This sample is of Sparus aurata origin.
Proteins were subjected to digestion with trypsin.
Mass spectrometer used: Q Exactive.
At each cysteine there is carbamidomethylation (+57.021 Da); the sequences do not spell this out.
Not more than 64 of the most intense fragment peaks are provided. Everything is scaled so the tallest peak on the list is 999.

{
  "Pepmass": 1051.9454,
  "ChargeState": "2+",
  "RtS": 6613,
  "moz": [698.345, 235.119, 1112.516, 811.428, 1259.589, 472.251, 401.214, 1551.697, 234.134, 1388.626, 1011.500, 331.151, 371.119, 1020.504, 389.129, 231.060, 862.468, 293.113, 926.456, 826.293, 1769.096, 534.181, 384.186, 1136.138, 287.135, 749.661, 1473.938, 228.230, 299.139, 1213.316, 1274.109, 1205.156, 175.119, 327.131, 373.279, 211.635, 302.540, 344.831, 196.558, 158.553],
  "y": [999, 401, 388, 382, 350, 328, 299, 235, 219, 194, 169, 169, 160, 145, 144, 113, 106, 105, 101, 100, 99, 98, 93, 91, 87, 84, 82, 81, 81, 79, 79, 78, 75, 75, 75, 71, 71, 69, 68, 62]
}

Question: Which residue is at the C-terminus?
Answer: Arginine (R).

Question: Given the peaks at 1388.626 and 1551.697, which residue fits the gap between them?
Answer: Gap: 163.071 | Match: tyrosine (Y) | Residue mass: 163.063

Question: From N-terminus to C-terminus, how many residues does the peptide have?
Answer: Residues: 18.

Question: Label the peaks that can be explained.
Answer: 175.119 -> y1 +R, 401.214 -> y3 +PE, 472.251 -> y4 +A, 698.345 -> y6 +PE, 811.428 -> y7 +I, 926.456 -> y8 +D, 1112.516 -> y10 +GE, 1259.589 -> y11 +F, 1388.626 -> y12 +E, 1551.697 -> y13 +Y, 231.060 -> b2 +DD, 389.129 -> b4 +GT, 287.135 -> y2-NH3, 384.186 -> y3-NH3, 371.119 -> b4-H2O, 534.181 -> b5-H2O, 826.293 -> b7-H2O, 293.113 -> int YE, 299.139 -> int YY-CO, 327.131 -> int YY

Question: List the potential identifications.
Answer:
- DDGTYYEFGEDIPEAPER, probability 0.99

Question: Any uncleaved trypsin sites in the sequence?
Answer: None present.

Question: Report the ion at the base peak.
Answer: Ion y6 is the peak at m/z 698.345: the last 6 residues (PEAPER), charge 1+.

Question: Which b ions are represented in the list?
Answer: b2 and b4.